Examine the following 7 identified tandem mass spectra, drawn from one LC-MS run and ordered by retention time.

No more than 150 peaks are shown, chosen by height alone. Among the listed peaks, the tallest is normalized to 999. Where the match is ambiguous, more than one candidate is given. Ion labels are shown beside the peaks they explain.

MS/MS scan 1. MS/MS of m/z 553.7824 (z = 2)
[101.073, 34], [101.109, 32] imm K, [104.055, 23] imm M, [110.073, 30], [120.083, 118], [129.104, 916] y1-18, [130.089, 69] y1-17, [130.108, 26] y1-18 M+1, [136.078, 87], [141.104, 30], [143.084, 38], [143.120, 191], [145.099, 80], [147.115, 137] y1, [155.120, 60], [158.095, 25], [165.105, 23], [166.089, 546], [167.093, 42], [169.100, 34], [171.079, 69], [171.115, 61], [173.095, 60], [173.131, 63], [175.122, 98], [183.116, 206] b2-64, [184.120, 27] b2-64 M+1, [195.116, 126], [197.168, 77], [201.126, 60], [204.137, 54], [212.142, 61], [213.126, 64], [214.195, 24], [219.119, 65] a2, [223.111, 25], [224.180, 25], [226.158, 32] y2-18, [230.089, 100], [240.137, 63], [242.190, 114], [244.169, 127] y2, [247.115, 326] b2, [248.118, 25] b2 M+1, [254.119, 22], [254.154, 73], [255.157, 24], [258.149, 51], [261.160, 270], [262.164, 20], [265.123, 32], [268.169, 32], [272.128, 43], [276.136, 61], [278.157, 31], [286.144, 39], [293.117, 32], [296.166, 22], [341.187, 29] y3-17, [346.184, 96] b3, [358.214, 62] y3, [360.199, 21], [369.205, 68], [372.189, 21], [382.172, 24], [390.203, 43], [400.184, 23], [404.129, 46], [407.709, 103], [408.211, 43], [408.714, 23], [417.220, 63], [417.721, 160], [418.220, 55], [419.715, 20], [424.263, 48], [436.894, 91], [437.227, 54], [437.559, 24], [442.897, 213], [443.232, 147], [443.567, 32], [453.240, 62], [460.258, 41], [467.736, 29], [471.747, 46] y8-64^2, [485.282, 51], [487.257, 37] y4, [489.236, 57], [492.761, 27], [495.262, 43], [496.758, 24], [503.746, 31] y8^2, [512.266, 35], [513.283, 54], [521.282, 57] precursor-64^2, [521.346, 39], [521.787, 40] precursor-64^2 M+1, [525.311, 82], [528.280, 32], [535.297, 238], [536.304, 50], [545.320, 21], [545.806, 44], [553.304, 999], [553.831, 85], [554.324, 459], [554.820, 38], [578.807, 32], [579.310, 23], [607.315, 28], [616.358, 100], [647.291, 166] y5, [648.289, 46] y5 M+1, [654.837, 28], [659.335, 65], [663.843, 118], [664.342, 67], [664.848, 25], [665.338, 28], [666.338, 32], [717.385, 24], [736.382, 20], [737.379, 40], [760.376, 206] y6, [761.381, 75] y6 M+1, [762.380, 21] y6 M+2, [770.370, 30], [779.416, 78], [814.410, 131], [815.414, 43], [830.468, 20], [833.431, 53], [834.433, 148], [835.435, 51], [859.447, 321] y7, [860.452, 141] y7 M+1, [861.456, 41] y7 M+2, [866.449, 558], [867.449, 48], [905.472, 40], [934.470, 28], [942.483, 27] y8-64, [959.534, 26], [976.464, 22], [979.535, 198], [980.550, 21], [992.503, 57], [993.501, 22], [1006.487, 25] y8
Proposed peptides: {"VM(+15.99)VIC(+57.02)ENPK via the M+1 peak": "fairly confident, 90%"}
Molecular formula: C46H80N12O15S2 | Monoisotopic mass: 1104.5308 Da | Explained intensity: 27% | Order not shown by the fragments: none

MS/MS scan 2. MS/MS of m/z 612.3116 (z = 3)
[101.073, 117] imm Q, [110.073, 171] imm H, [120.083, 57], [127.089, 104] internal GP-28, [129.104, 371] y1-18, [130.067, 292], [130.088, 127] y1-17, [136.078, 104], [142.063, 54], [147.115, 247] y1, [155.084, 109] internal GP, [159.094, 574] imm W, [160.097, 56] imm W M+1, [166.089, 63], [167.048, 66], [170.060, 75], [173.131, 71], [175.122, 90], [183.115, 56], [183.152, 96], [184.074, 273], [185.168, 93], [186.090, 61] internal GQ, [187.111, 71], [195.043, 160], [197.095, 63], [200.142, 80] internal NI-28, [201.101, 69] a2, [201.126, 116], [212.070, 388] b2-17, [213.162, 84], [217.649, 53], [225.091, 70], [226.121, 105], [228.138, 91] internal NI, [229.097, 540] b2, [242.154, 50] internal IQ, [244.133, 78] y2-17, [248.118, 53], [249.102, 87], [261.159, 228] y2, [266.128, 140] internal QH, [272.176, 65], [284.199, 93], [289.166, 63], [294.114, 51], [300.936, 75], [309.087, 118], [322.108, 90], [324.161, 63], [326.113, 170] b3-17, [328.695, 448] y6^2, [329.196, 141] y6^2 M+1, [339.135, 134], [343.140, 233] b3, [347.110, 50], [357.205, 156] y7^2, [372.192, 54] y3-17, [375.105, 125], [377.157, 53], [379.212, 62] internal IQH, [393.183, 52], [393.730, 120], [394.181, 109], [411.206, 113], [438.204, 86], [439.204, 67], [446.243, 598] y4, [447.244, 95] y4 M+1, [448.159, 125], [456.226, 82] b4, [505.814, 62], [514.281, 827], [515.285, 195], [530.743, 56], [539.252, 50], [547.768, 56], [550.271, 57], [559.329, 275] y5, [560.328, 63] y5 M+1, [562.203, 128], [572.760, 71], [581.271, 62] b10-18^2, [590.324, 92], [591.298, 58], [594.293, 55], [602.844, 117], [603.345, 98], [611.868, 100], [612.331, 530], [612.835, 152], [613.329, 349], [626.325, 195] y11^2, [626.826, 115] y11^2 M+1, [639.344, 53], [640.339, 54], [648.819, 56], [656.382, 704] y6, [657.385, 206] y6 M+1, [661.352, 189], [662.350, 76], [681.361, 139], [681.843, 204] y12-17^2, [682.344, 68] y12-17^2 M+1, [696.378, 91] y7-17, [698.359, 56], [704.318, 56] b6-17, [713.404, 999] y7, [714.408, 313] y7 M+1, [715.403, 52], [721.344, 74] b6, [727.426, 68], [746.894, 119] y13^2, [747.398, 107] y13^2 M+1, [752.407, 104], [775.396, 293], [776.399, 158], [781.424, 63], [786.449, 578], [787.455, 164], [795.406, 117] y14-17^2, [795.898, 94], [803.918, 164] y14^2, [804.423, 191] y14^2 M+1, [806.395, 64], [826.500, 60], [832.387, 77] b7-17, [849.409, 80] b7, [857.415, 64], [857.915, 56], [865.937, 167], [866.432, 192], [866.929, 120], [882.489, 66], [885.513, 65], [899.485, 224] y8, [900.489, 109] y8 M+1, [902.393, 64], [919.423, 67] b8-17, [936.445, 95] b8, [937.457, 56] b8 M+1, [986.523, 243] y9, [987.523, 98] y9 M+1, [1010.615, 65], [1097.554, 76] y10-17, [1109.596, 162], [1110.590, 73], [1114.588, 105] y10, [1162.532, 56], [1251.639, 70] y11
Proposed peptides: {"NNNIQHQSWGPLGQNK": "confident, 99%"}
Molecular formula: C78H119N27O25 | Monoisotopic mass: 1833.8870 Da | Explained intensity: 51% | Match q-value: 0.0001 | Source protein: Aldo/keto reductase (ytbE, A0A1D2LK16) | Protein positions: 177-192 | Order not shown by the fragments: G13-Q14

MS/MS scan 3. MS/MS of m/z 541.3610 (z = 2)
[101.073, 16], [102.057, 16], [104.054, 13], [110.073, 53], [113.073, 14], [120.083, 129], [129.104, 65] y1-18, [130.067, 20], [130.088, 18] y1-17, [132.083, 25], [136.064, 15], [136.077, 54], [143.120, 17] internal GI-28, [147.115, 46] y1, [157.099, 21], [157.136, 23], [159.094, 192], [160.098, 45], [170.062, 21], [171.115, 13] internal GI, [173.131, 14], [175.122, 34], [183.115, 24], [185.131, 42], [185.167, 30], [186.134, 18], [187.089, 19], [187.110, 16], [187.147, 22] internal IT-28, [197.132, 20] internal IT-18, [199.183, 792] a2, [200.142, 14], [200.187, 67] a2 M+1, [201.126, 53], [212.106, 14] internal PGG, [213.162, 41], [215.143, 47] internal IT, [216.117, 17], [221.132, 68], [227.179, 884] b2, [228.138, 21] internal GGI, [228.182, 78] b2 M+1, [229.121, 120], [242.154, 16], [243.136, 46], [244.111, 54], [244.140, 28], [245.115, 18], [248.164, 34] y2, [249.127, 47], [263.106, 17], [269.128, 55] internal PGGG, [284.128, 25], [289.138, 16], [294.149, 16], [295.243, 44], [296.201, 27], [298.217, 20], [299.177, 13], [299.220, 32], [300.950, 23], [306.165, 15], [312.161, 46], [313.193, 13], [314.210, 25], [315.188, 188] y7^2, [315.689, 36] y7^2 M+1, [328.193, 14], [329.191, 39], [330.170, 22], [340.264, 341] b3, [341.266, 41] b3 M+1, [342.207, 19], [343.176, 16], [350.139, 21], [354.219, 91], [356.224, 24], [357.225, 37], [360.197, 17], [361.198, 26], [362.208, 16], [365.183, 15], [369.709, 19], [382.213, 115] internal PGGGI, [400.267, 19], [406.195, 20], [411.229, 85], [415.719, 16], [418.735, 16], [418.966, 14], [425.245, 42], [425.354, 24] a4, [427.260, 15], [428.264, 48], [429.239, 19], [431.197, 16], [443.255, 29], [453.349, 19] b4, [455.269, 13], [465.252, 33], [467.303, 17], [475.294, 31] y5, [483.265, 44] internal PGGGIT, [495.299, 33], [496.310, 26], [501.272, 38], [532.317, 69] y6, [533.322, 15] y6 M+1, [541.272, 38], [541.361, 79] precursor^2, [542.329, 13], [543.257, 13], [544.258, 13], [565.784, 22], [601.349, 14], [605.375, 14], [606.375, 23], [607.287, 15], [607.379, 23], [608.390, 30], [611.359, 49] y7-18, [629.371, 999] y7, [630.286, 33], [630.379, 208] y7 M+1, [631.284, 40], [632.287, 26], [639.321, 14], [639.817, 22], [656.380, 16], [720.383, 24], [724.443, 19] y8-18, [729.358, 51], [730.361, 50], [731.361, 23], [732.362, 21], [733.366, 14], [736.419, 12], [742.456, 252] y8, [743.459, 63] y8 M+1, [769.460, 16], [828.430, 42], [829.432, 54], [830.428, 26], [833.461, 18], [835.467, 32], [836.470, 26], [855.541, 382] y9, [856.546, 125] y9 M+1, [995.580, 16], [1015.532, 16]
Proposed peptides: {"LIILPGGGITK": "confident, 99%"}
Molecular formula: C51H92N12O13 | Monoisotopic mass: 1080.6907 Da | Explained intensity: 61% | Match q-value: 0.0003 | Source protein: PF03932 family protein CutC (cutC, A0A1D2LQ14) | Protein positions: 176-186 | Order not shown by the fragments: G7-I9
Probably mixed in: VGWFDSVVVSHAC(+57.02)R/3 at m/z 540.27, with 157.099 (b2), 175.122 (y1), 406.195 (y3), 543.257 (y4), 630.286 (y5), 729.358 (y6), 828.430 (y7)

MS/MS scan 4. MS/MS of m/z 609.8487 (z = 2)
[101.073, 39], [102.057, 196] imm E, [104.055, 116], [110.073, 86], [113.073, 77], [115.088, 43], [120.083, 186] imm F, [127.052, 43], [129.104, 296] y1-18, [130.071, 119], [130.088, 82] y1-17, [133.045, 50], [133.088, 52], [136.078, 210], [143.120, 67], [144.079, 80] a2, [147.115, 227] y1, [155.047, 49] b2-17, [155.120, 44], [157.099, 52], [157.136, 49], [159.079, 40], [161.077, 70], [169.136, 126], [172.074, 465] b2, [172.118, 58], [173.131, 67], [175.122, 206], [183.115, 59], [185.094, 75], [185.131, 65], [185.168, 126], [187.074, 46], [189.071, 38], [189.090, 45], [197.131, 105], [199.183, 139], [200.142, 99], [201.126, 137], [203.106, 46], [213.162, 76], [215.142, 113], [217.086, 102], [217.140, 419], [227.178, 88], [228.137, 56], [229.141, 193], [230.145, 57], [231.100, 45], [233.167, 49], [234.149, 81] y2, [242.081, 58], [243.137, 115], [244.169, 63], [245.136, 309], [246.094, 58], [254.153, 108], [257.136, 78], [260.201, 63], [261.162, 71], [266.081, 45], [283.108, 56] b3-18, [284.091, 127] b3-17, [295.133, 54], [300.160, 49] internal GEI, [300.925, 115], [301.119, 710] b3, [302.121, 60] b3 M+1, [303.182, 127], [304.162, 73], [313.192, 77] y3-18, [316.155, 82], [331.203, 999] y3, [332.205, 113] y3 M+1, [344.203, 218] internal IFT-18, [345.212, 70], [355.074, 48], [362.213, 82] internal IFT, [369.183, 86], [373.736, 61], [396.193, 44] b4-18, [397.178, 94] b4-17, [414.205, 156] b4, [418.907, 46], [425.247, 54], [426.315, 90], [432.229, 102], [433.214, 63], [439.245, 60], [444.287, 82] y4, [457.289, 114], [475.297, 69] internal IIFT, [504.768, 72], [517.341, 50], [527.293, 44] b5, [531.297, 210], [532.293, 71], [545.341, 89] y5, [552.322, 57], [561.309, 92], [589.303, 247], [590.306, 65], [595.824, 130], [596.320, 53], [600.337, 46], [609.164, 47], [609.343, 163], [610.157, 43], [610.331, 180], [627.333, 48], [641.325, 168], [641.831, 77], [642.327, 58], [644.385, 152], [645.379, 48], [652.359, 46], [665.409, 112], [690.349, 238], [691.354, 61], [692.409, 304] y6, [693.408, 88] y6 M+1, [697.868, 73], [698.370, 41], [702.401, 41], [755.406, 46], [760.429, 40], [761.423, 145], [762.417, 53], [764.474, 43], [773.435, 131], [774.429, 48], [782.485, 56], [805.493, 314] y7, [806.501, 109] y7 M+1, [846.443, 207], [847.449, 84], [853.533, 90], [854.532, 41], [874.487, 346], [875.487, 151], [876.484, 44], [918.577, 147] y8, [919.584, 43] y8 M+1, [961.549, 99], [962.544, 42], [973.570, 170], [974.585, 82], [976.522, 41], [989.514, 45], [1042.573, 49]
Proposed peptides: {"NGEIIFTIPSK": "confident, 99%"}
Molecular formula: C56H91N13O17 | Monoisotopic mass: 1217.6656 Da | Explained intensity: 35% | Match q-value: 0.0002 | Source protein: Putative septum formation initiator DivIC (BTBSAS_60011, A0A1D2M0B4) | Protein positions: 112-122 | Order not shown by the fragments: N1-G2
Probably mixed in: GMGIGKPHVMIC(+57.02)IPVGVTGVEER/4 at m/z 609.83, with 175.122 (y1), 189.071 (b2), 246.094 (b3), 589.303 (y5), 690.349 (y6), 846.443 (y8), 1042.573 (y10)

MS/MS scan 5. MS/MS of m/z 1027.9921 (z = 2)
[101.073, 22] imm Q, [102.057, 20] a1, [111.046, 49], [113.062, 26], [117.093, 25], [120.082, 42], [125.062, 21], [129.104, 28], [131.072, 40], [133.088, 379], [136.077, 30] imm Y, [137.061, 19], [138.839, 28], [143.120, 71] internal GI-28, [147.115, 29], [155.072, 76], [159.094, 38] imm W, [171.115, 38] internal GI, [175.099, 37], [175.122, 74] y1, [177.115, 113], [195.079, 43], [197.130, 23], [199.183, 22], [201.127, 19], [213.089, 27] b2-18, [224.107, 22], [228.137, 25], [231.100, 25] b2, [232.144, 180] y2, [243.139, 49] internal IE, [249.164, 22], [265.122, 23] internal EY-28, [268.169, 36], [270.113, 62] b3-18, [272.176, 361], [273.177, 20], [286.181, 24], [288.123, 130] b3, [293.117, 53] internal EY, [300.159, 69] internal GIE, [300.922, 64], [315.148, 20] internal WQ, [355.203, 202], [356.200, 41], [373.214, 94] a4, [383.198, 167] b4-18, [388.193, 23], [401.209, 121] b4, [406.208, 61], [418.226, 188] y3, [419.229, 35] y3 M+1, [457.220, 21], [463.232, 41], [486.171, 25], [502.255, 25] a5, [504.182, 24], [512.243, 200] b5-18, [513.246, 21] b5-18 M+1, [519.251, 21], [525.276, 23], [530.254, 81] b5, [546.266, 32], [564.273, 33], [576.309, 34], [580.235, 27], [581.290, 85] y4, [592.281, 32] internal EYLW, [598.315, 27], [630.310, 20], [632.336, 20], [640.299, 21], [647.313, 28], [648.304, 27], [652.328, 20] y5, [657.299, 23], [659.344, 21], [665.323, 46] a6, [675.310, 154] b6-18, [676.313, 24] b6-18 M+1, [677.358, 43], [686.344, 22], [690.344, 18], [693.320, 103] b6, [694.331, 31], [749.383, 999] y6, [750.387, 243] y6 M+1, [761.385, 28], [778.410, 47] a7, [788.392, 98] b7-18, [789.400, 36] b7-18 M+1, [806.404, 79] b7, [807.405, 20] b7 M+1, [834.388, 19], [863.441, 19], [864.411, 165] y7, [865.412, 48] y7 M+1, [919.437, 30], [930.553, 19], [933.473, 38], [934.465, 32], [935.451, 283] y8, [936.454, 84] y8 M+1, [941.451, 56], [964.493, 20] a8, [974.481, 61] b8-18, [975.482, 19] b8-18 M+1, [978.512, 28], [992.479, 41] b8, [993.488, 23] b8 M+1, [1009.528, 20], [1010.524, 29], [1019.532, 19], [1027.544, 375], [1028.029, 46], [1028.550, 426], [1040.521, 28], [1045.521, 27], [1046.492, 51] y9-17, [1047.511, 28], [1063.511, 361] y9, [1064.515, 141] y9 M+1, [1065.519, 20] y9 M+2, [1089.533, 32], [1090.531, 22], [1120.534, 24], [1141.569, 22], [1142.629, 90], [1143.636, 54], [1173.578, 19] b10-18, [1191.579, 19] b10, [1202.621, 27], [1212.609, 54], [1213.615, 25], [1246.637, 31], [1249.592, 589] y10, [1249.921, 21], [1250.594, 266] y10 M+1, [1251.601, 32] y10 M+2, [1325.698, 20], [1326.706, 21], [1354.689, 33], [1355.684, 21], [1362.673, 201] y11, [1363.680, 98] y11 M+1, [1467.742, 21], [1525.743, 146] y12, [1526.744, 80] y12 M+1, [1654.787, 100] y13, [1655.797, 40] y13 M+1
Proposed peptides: {"ETGIEYLWQADPAYWGR": "fairly confident, 90%"}
Molecular formula: C96H131N23O28 | Monoisotopic mass: 2053.9534 Da | Explained intensity: 61% | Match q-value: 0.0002 | Order not shown by the fragments: E1-T2

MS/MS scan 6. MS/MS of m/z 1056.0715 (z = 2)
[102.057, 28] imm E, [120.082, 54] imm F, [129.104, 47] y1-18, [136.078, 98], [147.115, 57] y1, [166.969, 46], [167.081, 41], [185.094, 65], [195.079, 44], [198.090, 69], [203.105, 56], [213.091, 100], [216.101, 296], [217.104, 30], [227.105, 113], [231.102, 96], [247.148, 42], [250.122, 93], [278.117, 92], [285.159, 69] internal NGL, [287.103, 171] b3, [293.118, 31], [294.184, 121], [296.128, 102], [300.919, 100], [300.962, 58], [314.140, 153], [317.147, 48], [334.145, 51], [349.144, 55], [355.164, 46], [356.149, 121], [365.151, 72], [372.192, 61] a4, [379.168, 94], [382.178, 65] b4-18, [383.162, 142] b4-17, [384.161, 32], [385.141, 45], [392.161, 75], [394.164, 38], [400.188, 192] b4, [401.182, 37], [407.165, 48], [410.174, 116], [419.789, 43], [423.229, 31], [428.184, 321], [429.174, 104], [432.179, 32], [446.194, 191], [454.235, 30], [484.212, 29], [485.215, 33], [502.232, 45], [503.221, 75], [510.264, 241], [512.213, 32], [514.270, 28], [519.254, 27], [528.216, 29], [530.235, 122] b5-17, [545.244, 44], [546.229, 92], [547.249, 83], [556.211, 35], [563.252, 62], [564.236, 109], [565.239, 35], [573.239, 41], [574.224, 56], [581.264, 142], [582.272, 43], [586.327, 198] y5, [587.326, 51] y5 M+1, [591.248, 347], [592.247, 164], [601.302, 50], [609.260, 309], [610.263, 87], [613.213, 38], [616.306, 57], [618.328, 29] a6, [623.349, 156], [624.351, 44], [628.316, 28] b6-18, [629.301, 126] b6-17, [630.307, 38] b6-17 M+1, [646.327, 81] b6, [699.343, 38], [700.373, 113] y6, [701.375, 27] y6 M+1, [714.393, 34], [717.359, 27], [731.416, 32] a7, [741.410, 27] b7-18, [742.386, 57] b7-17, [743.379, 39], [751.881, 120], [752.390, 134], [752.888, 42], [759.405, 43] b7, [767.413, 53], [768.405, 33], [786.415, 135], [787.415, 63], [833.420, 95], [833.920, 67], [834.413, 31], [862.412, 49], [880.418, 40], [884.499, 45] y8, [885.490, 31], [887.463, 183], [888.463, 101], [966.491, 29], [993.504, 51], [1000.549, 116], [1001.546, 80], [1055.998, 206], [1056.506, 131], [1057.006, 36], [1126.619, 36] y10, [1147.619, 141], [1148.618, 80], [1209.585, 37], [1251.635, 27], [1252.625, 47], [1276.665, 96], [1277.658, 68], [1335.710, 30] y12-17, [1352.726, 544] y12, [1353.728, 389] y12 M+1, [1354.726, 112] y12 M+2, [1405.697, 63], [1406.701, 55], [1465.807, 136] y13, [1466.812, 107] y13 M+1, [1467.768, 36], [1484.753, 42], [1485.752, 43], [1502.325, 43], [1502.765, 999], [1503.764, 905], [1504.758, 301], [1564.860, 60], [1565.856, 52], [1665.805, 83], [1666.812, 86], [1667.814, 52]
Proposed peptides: {"DNGLFVLPELEALNPDNLK": "confident, 98%"}
Molecular formula: C95H151N23O31 | Monoisotopic mass: 2110.0946 Da | Explained intensity: 22% | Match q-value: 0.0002 | Source protein: Aminopeptidase (BTBSAS_200005, A0A1D2L015) | Protein positions: 353-371 | Order not shown by the fragments: D1-G3, F5-V6, P8-E9, L10-E11, A12-L13, P15-L18
Probably mixed in: ETTNYPEEFLTYLSEFK/2 at m/z 1056.01, with 231.102 (b2), 294.184 (y2), 423.229 (y3), 446.194 (b4), 510.264 (y4), 609.260 (b5), 623.349 (y5), 786.415 (y6), 887.463 (y7), 1000.549 (y8), 1147.619 (y9), 1276.665 (y10), 1502.765 (y12)

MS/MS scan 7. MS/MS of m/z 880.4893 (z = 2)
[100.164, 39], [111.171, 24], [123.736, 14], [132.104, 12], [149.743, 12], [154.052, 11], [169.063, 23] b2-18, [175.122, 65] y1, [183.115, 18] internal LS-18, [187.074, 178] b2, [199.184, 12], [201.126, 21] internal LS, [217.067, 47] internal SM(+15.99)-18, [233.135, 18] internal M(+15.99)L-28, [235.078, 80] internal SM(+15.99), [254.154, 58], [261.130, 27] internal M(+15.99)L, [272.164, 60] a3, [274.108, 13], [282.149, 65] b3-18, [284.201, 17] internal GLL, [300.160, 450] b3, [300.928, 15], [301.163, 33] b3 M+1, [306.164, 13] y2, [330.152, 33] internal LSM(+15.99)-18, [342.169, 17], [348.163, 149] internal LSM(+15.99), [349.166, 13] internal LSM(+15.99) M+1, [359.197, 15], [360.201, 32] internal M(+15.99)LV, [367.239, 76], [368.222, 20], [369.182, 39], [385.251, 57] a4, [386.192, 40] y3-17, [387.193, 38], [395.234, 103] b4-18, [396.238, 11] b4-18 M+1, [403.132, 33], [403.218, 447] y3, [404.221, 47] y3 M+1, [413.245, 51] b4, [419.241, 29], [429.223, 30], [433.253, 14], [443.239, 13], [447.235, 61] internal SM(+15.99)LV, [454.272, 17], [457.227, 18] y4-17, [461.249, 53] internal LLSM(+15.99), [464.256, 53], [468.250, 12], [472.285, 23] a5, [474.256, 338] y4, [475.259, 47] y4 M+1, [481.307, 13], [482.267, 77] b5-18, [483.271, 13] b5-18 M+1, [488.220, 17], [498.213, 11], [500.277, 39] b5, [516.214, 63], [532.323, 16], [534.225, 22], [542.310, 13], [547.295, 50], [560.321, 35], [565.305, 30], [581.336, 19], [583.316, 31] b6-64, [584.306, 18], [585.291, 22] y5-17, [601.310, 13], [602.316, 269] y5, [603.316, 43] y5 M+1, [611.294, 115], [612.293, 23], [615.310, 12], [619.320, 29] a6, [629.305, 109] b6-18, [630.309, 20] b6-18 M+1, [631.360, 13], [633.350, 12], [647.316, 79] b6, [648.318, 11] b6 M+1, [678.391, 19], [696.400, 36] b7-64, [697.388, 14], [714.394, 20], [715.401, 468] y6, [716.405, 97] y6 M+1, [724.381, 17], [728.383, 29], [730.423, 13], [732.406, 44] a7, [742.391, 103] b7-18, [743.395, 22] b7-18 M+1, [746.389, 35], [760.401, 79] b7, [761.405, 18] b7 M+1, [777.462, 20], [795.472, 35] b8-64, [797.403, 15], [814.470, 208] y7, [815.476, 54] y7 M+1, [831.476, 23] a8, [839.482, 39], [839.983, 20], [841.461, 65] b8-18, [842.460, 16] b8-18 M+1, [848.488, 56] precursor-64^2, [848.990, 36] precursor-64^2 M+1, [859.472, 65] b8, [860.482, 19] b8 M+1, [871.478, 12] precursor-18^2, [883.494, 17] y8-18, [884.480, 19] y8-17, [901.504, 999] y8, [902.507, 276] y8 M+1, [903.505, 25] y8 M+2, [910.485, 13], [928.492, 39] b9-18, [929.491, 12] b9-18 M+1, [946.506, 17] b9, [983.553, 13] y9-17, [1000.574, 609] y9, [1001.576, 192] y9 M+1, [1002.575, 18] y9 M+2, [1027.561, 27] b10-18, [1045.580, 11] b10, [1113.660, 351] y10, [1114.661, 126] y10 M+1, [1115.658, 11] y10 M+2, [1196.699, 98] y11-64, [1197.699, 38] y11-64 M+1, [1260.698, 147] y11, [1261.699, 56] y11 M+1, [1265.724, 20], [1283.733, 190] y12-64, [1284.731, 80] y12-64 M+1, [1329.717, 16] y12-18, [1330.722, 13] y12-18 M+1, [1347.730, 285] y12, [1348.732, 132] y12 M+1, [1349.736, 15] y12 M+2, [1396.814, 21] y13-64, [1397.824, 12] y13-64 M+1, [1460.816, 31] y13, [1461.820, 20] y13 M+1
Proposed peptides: {"EGLLSM(+15.99)LVSVLQAPMR": "confident, 99%"}
Molecular formula: C76H134N20O23S2 | Monoisotopic mass: 1758.9372 Da | Explained intensity: 86% | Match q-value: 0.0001 | Source protein: Large ribosomal subunit protein uL10 (rplJ, A0A1D2L463) | Protein positions: 135-150 | Order not shown by the fragments: E1-G2

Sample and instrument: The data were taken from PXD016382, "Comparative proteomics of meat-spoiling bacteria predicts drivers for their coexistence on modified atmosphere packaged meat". Enzyme: trypsin. Instrument: Q Exactive HF-X, HCD.